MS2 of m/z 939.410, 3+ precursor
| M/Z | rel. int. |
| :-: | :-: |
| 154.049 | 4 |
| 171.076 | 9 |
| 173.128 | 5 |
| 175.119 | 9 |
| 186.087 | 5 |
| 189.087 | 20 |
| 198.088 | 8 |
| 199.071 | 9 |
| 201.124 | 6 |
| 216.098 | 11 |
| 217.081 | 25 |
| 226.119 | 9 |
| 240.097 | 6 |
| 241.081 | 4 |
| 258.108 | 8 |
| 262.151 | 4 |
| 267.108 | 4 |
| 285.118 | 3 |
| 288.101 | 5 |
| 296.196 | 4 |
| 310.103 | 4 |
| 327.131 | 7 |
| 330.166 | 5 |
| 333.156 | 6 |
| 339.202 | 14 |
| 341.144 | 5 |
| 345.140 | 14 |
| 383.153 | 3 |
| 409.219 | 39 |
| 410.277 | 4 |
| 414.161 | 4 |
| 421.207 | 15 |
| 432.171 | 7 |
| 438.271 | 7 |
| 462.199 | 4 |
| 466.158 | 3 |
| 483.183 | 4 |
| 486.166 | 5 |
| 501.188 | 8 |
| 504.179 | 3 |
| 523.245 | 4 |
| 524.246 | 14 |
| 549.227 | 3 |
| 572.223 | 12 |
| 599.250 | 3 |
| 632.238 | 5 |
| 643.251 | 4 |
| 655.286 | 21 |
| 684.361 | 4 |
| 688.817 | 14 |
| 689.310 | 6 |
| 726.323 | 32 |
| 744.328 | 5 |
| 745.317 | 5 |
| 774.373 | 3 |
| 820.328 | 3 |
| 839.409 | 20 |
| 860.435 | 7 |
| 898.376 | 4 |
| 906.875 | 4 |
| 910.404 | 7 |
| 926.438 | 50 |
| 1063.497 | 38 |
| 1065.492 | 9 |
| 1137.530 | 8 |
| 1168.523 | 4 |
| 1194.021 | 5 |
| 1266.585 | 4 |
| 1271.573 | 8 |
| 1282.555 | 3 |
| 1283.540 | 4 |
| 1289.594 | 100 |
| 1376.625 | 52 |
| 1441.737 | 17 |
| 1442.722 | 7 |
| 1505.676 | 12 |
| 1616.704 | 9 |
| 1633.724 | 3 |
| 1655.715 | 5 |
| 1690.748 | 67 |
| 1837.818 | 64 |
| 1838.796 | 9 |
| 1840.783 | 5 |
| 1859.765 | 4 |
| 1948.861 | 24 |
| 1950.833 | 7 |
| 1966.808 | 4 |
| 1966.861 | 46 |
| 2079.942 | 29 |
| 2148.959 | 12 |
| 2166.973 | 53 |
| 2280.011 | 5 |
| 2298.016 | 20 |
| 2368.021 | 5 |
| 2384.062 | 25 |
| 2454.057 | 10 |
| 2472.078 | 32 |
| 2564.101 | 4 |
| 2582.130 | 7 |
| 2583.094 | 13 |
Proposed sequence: SEQSSMSIEFGQESPEHSLAMDFSR
Confidence in the match: 0.99
Molecular formula: C117H178N32O45S2
Backbone bonds with an ion: 22 of 24
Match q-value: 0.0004
Residues whose order the peaks leave open: S1-E2, P15-E16
Fragment matches: 1289.594 y11, 1690.748 y15, 1837.818 y16, 2166.973 y19, 1376.625 y12, 926.438 y8, 1966.861 y17, 409.219 y3, 1063.497 y9, 726.323 y6, 2472.078 y22, 2079.942 y18, 217.081 b2, 1948.861 y17-18, 655.286 y5, 2298.016 y20, 189.087 a2, 839.409 y7, 345.140 b3, 688.817 y12^2+, 524.246 y4, 2583.094 y23-17, 1505.676 y13, 2148.959 y19-18, 216.098 int. QS, 2454.057 y22-18, 199.071 b2-18, 1616.704 y14-17, 175.119 y1, 258.108 int. EQ, 1271.573 y11-18, 198.088 int. QS-18, 501.188 b5-18, 2582.130 y23-18, 910.404 y16-18^2+, 432.171 b4, 327.131 b3-18, 240.097 int. EQ-18, 201.124 int. SI, 333.156 int. FGQ, 186.087 int. GQ, 2368.021 y21-17, 173.128 int. SI-28, 632.238 b6-18, 2280.011 y20-18, 330.166 int. SIE, 744.328 y13-18^2+, 462.199 int. EFGQ, 414.161 b4-18, 262.151 y2, 267.108 int. EH, 523.245 y9-18^2+, 1633.724 y14

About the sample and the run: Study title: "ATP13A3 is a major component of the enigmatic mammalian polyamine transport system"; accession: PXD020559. This sample is of Cricetulus griseus origin. Sample details: strain: CHO cells; material: cells; extract: membrane fraction. Protease used: trypsin. Note that the instrument was Q Exactive HF. Multiply charged fragments may be listed at their singly charged m/z, since the data were charge-deconvoluted.